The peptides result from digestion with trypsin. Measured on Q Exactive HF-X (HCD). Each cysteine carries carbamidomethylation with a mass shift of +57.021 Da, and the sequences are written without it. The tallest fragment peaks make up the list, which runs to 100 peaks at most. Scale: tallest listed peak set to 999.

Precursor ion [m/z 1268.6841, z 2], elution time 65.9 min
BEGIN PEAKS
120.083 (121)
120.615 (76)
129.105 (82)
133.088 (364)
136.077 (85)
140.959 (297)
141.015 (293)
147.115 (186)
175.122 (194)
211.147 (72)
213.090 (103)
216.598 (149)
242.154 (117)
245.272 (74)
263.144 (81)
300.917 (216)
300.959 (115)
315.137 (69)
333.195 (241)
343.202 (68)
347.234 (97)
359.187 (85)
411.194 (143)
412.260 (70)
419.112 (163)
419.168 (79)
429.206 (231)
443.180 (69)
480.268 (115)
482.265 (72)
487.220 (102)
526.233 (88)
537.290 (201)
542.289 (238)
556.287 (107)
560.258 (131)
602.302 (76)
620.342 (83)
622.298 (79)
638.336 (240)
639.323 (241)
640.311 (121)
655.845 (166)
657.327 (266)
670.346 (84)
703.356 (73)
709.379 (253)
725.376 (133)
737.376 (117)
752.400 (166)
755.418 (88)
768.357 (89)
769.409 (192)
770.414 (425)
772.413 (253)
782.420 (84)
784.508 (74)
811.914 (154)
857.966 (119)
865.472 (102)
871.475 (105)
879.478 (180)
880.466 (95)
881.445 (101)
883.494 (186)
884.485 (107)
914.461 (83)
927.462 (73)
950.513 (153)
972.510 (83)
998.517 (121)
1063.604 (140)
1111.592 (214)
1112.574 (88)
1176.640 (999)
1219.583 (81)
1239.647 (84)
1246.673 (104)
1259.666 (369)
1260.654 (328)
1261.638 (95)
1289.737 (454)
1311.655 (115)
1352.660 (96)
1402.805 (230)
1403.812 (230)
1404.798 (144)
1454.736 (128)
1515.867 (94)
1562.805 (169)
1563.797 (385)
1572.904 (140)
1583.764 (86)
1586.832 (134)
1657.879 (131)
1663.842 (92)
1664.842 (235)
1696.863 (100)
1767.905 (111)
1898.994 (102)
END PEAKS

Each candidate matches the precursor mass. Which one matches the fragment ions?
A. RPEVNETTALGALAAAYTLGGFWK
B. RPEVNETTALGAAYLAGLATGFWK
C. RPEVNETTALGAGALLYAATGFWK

The peptide is RPEVNETTALGAAYLAGLATGFWK (B).

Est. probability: 0.99
Assigned peaks: 120.083 (imm. F), 129.105 (y1-18), 136.077 (imm. Y), 147.115 (y1), 242.154 (ALG internal), 333.195 (y2), 343.202 (TALG internal), 480.268 (y3), 537.290 (y4), 638.336 (y5), 655.845 (b13^2), 709.379 (y6), 725.376 (b6), 737.376 (b14^2), 857.966 (b17^2), 879.478 (y8), 927.462 (b8), 950.513 (y9), 998.517 (b9), 1063.604 (y10), 1111.592 (b10), 1239.647 (b12), 1259.666 (parent-18^2), 1586.832 (b15), 1657.879 (b16), 1696.863 (b17-18), 1898.994 (b19)